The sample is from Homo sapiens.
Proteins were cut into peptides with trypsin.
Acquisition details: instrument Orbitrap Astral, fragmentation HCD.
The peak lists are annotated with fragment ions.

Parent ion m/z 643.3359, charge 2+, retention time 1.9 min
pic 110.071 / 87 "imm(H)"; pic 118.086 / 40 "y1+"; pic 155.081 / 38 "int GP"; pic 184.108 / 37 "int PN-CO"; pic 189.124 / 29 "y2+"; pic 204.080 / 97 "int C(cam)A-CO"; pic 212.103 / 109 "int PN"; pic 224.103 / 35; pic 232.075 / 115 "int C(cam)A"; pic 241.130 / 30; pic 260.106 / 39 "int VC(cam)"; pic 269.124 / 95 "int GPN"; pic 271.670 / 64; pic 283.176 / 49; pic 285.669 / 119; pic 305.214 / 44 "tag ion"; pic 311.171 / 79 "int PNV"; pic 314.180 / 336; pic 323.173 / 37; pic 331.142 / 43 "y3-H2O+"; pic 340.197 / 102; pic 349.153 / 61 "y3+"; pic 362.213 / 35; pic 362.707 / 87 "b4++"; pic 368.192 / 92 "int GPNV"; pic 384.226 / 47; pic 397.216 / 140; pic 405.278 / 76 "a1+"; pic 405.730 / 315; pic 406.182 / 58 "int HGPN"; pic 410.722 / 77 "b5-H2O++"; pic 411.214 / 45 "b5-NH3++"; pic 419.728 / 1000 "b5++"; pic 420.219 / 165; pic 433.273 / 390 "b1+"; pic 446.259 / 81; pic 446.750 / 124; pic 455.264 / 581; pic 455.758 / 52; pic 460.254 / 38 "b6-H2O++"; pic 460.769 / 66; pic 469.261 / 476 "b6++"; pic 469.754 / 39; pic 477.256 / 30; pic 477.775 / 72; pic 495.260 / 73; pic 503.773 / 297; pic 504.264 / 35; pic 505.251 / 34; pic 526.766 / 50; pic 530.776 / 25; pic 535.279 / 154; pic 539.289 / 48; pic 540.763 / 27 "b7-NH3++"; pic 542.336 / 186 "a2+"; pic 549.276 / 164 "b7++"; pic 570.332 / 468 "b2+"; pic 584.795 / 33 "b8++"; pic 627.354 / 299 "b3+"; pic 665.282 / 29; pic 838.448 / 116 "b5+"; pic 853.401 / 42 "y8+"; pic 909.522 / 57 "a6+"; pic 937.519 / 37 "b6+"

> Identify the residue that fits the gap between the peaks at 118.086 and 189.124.
The difference is 71.038, which corresponds to alanine (A), residue mass 71.037.

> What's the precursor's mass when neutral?
A neutral mass of 1284.657 Da follows from (m/z − 1.00728) × 2.

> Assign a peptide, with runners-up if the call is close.
(tmtpro)-QHGPNVC(cam)AV (confidence 99%)